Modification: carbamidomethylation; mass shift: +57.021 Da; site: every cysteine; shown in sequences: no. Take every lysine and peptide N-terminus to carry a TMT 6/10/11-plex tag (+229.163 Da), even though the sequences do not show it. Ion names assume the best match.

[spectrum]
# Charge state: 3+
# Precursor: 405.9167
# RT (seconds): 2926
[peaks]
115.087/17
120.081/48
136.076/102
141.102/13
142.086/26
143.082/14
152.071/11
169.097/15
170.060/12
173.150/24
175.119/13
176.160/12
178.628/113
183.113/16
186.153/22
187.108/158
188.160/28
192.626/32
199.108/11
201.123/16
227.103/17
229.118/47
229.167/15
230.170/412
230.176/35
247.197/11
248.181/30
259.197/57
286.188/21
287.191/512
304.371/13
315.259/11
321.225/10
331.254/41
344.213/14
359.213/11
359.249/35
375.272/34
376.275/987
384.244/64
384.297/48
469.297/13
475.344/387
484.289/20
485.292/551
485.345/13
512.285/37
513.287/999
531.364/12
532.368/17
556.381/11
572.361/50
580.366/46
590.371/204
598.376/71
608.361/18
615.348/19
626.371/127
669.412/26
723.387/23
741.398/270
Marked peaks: int(PE-CO) 199.108 | int(ID-CO) 201.123 | int(PE) 227.103 | int(ID) 229.118 | tag ion 230.170 | a1+ 259.197 | b1+ 287.191 | y1-NH3+ 359.249 | y1+ 376.275 | b2+ 384.244 | y2+ 475.344 | a3+ 485.292 | b3+ 513.287 | y3-H2O+ 572.361 | y3+ 590.371 | a4+ 598.376 | b4-H2O+ 608.361 | b4+ 626.371 | b5-H2O+ 723.387 | b5+ 741.398
Best match: GPEIDVK 0.50 or GPELDVK 0.50
These differ only by I and L, which have the same mass.

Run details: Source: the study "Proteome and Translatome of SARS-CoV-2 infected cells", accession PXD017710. The sample originates from Homo sapiens. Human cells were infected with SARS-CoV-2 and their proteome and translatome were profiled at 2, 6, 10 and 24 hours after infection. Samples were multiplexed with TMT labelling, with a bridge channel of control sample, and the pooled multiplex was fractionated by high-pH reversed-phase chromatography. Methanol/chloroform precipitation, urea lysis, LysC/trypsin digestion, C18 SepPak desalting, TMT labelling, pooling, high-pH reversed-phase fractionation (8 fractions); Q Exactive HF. The sample: run type: fraction series; material: cells; fraction: 3. Protease: trypsin. Precursors were fragmented using HCD; instrument: Q Exactive HF.